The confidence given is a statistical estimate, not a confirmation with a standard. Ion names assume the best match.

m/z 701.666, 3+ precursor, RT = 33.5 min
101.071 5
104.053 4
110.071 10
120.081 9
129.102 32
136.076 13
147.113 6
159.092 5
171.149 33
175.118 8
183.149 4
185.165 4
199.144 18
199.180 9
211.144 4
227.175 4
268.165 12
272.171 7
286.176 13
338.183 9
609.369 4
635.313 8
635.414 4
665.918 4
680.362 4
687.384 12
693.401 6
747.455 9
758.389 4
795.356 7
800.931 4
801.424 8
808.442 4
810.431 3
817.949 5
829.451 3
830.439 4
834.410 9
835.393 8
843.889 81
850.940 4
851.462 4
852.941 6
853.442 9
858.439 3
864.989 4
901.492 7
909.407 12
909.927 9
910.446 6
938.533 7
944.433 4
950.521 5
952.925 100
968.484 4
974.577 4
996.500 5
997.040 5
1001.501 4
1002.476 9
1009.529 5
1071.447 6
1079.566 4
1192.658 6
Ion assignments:
* 175.118 = y(1) +R
* 338.183 = y(2) +Y
* 635.313 = y(5) +PAE
* 834.410 = y(7) +AQ
* 795.356 = y(13)^2
* 843.889 = y(14)^2 +P
* 909.407 = y(15)^2 +M
* 952.925 = y(16)^2 +S
* 199.144 = b(2) +VV
* 286.176 = b(3) +S
* 268.165 = b(3)-H2O
* 171.149 = a(2)
* 101.071 = imm. Q
* 104.053 = imm. M
* 120.081 = imm. F
* 136.076 = imm. Y
Match: VVSMPSFCRFDAQPAEYR
Conf.: 0.99
Alternative assignments: n/a
Chemical formula: C93H139N25O27S2
Share of listed intensity explained: 54%
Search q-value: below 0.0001
Order not fixed by the main ion series: S6-D11, A12-Q13, P14-E16

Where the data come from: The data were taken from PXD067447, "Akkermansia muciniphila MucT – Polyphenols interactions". This one is from Akkermansia muciniphila ATCC BAA-835. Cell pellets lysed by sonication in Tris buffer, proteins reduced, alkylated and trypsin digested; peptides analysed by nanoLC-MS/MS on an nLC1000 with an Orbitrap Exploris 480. Sample conditions: strain: MucT (ATCC BAA-835); material: cells; medium: basal medium; treatment: vehicle control; time: 12 h. The proteins were cleaved with trypsin. Measured on Orbitrap Exploris 480 (HCD).